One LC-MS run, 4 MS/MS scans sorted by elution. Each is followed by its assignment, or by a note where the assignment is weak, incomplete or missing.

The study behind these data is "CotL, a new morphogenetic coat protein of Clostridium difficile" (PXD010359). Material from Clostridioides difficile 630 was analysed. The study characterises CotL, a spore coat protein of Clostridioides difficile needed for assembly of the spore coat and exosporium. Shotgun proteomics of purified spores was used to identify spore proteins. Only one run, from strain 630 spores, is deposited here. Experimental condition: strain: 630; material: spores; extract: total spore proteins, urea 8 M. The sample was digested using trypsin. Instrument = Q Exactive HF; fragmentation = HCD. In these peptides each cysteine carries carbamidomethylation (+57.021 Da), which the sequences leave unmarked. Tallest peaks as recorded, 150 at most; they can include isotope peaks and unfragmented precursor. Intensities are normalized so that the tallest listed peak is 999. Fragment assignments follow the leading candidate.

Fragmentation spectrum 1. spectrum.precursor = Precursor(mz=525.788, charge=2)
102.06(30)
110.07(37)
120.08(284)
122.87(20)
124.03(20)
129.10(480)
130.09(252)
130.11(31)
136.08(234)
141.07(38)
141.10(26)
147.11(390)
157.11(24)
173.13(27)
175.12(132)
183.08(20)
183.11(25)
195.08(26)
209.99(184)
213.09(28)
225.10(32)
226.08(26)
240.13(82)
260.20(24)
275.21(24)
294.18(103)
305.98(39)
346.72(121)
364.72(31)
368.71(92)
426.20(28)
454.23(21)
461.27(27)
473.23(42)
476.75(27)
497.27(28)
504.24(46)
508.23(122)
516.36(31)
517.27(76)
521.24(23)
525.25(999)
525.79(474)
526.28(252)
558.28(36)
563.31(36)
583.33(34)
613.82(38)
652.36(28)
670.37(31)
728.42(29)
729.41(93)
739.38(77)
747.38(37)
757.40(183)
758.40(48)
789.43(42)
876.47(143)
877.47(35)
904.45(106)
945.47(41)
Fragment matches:
y1 +K: 147.11
y2 +F: 294.18
b5: 583.33
b6 +S: 670.37
b7 +S: 757.40
b8 +F: 904.45
y1-H2O: 129.10
y1-NH3: 130.09
b6-H2O: 652.36
b7-H2O: 739.38
a7: 729.41
a8: 876.47
p-NH3++: 517.27
p++: 525.79
imm(F): 120.08
y1-H2O isotope: 130.11
b7 isotope: 758.40
a8 isotope: 877.47
Sequence: RQAINSSFK
ID confidence: 0.75
Alternative assignments: anything else [0.25]

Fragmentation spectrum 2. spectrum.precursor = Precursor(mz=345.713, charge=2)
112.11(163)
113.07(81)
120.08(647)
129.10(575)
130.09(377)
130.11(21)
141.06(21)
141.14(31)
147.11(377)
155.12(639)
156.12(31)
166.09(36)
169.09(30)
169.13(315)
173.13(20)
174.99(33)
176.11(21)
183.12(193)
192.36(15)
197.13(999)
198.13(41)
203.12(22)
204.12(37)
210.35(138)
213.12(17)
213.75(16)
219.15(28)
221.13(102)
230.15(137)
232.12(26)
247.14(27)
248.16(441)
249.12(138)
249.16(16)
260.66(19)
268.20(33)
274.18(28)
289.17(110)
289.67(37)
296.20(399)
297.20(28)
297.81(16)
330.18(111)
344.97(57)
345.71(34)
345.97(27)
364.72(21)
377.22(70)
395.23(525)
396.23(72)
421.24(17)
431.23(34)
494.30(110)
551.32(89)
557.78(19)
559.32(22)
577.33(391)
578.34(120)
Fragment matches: nothing assigned
Sequence: unidentified

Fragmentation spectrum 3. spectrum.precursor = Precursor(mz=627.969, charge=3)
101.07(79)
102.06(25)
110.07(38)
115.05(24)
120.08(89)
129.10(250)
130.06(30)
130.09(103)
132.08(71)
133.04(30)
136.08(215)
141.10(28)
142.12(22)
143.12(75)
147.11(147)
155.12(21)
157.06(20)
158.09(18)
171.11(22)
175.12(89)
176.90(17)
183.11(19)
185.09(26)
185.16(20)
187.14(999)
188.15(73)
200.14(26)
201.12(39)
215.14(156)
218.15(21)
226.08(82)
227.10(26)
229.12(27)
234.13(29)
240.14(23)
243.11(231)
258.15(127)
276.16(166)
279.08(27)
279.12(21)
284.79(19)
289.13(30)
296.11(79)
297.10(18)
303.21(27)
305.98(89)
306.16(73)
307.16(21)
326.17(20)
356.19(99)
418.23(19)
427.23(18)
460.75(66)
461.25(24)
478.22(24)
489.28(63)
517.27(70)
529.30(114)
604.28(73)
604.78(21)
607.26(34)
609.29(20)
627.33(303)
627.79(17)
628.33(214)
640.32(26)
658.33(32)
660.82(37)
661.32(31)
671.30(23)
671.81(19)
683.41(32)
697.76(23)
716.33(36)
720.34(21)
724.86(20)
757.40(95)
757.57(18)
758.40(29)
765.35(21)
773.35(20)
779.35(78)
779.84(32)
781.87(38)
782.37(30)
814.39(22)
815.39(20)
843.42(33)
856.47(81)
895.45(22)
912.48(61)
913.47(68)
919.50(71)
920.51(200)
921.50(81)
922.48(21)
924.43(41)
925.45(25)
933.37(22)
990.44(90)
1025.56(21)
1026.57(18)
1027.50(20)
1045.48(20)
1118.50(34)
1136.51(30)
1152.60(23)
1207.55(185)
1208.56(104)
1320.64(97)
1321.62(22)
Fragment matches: nothing assigned
Sequence: not identified

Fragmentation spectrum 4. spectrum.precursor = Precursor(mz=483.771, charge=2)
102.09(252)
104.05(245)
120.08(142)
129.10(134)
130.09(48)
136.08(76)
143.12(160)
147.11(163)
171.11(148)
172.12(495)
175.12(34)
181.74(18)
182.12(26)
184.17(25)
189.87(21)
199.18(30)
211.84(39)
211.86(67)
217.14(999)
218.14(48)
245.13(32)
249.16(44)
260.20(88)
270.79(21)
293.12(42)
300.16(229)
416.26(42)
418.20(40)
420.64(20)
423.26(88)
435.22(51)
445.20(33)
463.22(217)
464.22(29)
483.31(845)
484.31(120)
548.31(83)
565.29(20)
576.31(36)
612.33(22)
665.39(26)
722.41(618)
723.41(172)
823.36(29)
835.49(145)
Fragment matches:
y1 +K: 147.11
y2 +I: 260.20
y3 +Y: 423.26
y5 +LE: 665.39
y6 +G: 722.41
y7 +I: 835.49
b2 +MI: 245.13
y1-H2O: 129.10
y1-NH3: 130.09
a2: 217.14
int IG-CO: 143.12
int IG: 171.11
int EY: 293.12
int GLE: 300.16
int GLEY: 463.22
imm(M): 104.05
imm(Y): 136.08
a2 isotope: 218.14
int GLEY isotope: 464.22
y6 isotope: 723.41
Sequence: MIGLEYIK
ID confidence: 0.95
PTMs: none
From protein: Sigma-54 interacting protein (CD630_32330, Q17ZX8)
Residues the ladder does not order: L4-E5